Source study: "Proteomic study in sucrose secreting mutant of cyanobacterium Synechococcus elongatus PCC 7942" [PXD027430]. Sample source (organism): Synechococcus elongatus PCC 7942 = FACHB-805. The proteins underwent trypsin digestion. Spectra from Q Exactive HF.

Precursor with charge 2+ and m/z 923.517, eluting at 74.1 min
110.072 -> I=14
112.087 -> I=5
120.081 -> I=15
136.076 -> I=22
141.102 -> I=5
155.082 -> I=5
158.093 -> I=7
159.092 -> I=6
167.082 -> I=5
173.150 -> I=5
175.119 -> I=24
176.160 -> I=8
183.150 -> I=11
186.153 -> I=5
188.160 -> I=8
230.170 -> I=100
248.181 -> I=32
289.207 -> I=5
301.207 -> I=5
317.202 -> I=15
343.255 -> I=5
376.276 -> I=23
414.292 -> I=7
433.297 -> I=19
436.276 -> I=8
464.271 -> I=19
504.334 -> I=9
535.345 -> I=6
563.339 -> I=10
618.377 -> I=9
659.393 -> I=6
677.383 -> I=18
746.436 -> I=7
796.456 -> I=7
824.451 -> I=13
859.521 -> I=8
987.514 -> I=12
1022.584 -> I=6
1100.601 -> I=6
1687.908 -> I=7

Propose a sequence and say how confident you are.
1. [+229.1629]-SFVNFYLQNAGK[+229.1629] - 0.99

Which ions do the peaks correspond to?
230.170: whole tag | 376.276: y1 | 136.076: imm. Y | 433.297: y2 | 464.271: b2 | 677.383: b4 | 317.202: b1 | 120.081: imm. F | 824.451: b5 | 987.514: b6 | 563.339: b3 | 504.334: y3 | 618.377: y4 | 859.521: y6 | 436.276: a2 | 796.456: a5 | 746.436: y5 | 1100.601: b7 | 1022.584: y7 | 535.345: a3 | 289.207: a1

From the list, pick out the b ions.
b1, b2, b3, b4, b5, b6 and b7.

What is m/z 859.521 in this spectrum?
The signal at m/z 859.521 corresponds to y6, namely the last 6 residues (LQNAGK), charge 1+.

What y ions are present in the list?
y1, y2, y3, y4, y5, y6 and y7.